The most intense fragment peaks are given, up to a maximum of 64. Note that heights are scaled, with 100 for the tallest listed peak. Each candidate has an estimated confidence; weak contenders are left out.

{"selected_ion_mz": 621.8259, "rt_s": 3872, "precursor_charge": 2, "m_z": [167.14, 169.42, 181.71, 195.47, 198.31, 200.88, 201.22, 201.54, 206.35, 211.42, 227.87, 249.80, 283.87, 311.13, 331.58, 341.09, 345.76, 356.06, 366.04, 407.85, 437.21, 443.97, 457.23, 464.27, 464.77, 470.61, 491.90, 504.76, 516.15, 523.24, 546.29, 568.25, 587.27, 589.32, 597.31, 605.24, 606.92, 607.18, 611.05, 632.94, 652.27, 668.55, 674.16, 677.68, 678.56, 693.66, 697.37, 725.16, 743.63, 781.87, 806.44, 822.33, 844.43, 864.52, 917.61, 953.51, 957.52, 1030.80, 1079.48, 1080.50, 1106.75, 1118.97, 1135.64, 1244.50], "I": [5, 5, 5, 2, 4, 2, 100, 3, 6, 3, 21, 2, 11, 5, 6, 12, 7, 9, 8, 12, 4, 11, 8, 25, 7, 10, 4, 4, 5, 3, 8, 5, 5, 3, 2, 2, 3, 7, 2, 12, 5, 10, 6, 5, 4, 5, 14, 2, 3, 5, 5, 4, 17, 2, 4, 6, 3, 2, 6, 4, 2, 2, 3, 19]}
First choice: GDLLFFIFN(+0.98)R (0.55)
Assignments: y3 at 437.21, y5 at 697.37, y6 at 844.43, y7 at 957.52, b5 at 546.29, b7 at 806.44, b8 at 953.51

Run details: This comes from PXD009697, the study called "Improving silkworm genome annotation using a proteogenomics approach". Organism: Bombyx mori. Proteogenomic reannotation of the silkworm genome using about 9.8 million mass spectra pooled from earlier proteomics analyses of many silkworm tissues (silk glands, gonads, head, brain, endocrine glands, hemolymph, fat body, embryo) of domestic silkworm and posterior silk gland of wild silkworm. Spectra were searched to find new genes, splice variants and corrected gene models. Peptides were generated by digestion with trypsin. Run on LTQ Orbitrap.